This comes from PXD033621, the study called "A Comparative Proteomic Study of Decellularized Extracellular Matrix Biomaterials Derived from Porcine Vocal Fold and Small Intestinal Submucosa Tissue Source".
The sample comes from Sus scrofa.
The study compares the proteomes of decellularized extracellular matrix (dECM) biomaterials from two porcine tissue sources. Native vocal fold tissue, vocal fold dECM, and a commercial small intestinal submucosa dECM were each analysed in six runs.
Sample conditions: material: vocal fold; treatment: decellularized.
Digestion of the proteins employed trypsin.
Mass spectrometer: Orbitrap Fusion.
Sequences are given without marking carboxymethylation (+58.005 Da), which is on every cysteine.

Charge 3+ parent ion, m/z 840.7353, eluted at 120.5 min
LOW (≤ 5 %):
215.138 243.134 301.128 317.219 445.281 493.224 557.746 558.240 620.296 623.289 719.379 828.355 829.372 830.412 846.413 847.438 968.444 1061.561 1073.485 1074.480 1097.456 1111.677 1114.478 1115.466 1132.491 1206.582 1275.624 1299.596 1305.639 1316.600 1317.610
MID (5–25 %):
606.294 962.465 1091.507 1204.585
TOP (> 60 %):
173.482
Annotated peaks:
317.219,y3 +GLK
445.281,y4 +Q
606.294,y5 +C
719.379,y6 +I
847.438,y7 +Q
962.465,y8 +D
1091.507,y9 +E
1204.585,y10 +I
1275.624,y11 +A
301.128,b2 +WN
1132.491,b10
1316.600,b12 +IA
830.412,y7-NH3
1073.485,y9-H2O
1074.480,y9-NH3
828.355,b7-NH3
1114.478,b10-H2O
1115.466,b10-NH3
1299.596,b12-NH3
1317.610,b12 isotope
Proposed peptide: WNTDNTLGTEIAIEDQICQGLK [high, 99%]
Modifications: only the fixed ones | Molecular formula: C107H170N28O40S | Calculated monoisotopic mass: 2519.1850 Da | Neutral mass: 2519.184 Da | Residues whose order the peaks leave open: W1-N2, T3-E10, G20-K22